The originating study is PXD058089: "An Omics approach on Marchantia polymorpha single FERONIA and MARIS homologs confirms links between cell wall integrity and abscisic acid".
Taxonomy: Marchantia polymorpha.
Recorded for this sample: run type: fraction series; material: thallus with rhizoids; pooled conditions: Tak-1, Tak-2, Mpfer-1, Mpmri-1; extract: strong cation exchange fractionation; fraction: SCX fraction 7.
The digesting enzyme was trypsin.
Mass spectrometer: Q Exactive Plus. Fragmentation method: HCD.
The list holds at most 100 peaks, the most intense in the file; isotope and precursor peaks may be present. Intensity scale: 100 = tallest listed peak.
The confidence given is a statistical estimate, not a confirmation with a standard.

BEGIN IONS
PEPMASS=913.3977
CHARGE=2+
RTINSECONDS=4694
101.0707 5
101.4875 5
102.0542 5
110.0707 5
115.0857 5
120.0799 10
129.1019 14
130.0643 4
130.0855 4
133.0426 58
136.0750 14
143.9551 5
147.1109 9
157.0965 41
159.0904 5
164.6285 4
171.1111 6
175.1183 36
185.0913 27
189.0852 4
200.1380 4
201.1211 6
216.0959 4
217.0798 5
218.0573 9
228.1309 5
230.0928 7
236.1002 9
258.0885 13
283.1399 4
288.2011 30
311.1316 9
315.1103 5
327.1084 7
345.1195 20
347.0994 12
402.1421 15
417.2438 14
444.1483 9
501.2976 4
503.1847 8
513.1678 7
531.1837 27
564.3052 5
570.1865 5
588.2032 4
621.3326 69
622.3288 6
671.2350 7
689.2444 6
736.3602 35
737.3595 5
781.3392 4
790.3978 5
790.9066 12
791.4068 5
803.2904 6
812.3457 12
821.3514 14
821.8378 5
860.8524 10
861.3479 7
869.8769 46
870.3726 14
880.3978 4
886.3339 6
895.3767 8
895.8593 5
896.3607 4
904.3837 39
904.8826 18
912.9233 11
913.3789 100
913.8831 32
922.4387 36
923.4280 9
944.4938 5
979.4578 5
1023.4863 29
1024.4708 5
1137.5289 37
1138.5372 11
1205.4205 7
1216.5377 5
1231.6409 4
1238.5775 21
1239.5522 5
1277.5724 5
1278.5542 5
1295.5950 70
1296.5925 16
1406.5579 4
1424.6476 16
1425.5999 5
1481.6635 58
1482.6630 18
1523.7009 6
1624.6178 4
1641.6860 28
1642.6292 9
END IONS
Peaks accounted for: 1295.5950 -> y11 | 621.3326 -> y5 | 133.0426 -> imm(C(cam)) | 1481.6635 -> y13 | 869.8769 -> y15^2 | 157.0965 -> a2 | 904.3837 -> parent-H2O^2 | 1137.5289 -> y9 | 175.1183 -> y1 | 922.4387 -> y7 | 736.3602 -> y6 | 288.2011 -> y2 | 1023.4863 -> y8 | 1641.6860 -> y14 | 185.0913 -> b2 | 531.1837 -> b5 | 1238.5775 -> y10 | 345.1195 -> b3 | 1482.6630 -> y13+i | 904.8826 -> parent-H2O^2+i | 1296.5925 -> y11+i | 1424.6476 -> y12 | 402.1421 -> b4 | 870.3726 -> y15^2+i | 417.2438 -> y3 | 821.3514 -> y14^2 | 258.0885 -> internal PC[Carbamidomethyl] | 812.3457 -> y14-H2O^2 | 347.0994 -> internal C[Carbamidomethyl]GE | 1138.5372 -> y9+i | 120.0799 -> imm(F) | 218.0573 -> internal C[Carbamidomethyl]G | 327.1084 -> b3-H2O | 513.1678 -> b5-H2O | 671.2350 -> b7-H2O | 230.0928 -> internal PC[Carbamidomethyl]-CO | 689.2444 -> b7 | 803.2904 -> b8 | 886.3339 -> b9-H2O | 1277.5724 -> y11-H2O | 315.1103 -> internal PC[Carbamidomethyl]G | 159.0904 -> imm(W) | 102.0542 -> imm(E) | 564.3052 -> y4 | 737.3595 -> y6+i | 1278.5542 -> y11-NH3 | 216.0959 -> internal TN | 588.2032 -> b6
Proposed sequence: SPC[Carbamidomethyl]GEGTNTWDGFELR
Confidence: confident
Other contenders: nothing close
PTMs: carbamidomethylation on C3; Formula: C77H112N22O28S; Share of listed intensity explained: 69%; Bond coverage: 15 of 15; Order taken from the database: none